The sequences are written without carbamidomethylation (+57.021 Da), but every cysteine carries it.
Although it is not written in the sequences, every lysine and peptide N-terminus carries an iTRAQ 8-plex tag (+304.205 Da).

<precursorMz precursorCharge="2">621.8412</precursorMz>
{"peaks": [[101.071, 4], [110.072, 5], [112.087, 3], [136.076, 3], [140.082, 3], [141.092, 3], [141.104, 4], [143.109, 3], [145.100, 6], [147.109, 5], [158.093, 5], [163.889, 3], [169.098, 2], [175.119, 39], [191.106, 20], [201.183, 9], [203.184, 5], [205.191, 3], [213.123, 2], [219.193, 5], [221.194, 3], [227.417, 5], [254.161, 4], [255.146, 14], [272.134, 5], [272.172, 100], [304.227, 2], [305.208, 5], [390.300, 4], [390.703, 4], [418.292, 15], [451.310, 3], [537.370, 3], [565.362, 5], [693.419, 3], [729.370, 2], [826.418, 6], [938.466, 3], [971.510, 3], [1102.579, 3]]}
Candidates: {"LFQYDPR": "high"}
Modifications: only the fixed ones; Molecular formula: C51[13C]7H87N14[15N]O15; Precursor error: -2.6 ppm; Matched intensity: 63%; Bond coverage: 5 of 6; Source protein: Acid sphingomyelinase-like phosphodiesterase (SMPDL3A, A0A452FI06); Taxon: Capra hircus
Peaks accounted for:
101.071: immonium Q
112.087: immonium R-NH3
136.076: immonium Y
158.093: y_1-NH3
175.119: y_1
254.161: y_2-H2O
255.146: y_2-NH3
272.172: y_2
390.300: a_1
418.292: b_1
537.370: a_2
565.362: b_2
693.419: b_3
971.510: b_5

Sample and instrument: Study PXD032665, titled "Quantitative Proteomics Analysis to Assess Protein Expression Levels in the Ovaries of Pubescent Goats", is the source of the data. Sample species: Capra hircus. Experimental condition: strain: Anhui white goat; material: ovary; itraq mix: prepubertal and pubertal ovaries. The digesting enzyme was trypsin. MS used: Q Exactive HF.